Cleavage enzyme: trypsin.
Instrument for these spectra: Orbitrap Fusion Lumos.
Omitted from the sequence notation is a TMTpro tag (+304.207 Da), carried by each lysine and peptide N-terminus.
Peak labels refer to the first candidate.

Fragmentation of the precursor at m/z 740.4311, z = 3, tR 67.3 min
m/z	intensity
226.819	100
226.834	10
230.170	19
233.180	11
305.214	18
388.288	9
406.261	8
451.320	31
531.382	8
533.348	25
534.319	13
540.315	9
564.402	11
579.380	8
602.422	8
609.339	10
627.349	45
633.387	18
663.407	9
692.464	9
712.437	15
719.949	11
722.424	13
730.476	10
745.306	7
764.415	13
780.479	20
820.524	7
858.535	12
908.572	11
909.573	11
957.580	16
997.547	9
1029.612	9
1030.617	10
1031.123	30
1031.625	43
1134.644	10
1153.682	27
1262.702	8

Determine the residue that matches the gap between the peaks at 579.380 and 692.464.
The gap equals 113.084 and corresponds to leucine or isoleucine (L/I), which has a residue mass of 113.084.

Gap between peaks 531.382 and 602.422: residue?
Subtraction gives 71.040, which matches the residue mass of alanine (A) (71.037).

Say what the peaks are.
451.320 y1 | 579.380 y2 | 692.464 y3 | 820.524 y4 | 957.580 y5 | 531.382 b2 | 602.422 b3 | 730.476 b4 | 858.535 b5 | 1134.644 b7 | 1262.702 b8 | 764.415 b10^2+ | 305.214 whole tag

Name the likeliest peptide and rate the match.
LLAQQFEQHQIQK (prob. 99%)

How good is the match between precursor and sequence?
-0.2 ppm, based on a calculated m/z of 740.4313.

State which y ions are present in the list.
y1, y2, y3, y4 and y5.

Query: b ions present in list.
b2, b3, b4, b5, b7, b8 and b10.

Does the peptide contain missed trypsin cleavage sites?
It has none.